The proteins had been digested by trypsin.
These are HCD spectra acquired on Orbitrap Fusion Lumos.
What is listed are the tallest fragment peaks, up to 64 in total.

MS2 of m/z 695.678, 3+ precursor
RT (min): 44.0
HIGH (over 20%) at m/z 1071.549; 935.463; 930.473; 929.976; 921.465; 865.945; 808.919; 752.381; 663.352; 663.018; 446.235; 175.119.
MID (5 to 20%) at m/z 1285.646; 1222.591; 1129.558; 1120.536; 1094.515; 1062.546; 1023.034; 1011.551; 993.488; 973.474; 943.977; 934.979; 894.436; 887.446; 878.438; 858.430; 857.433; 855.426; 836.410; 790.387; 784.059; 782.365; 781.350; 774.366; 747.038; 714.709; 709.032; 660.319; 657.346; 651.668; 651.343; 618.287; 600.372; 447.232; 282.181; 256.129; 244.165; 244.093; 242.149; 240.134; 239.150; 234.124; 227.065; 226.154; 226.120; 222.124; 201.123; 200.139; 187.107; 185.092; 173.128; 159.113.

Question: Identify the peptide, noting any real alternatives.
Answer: KQNLLAS(+79.97)REALYGDAAER (almost certain)

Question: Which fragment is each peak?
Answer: 175.119 -> y1+, 446.235 -> y4+, 618.287 -> y6+, 781.350 -> y7+, 894.436 -> y8+, 1094.515 -> y10+, 660.319 -> y12-H3PO4++, 752.381 -> y14-H3PO4++, 808.919 -> y15-H3PO4++, 865.945 -> y16-H3PO4++, 929.976 -> y17-H3PO4++, 239.150 -> b2-H2O+, 240.134 -> b2-NH3+, 663.018 -> precursor-H3PO4+++, 244.093 -> internal GDA, 663.352 -> precursor-H3PO4+++ isotope, 930.473 -> y17-H3PO4++ isotope

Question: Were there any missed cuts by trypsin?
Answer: Yes; the enzyme missed 2, after K1 and R8.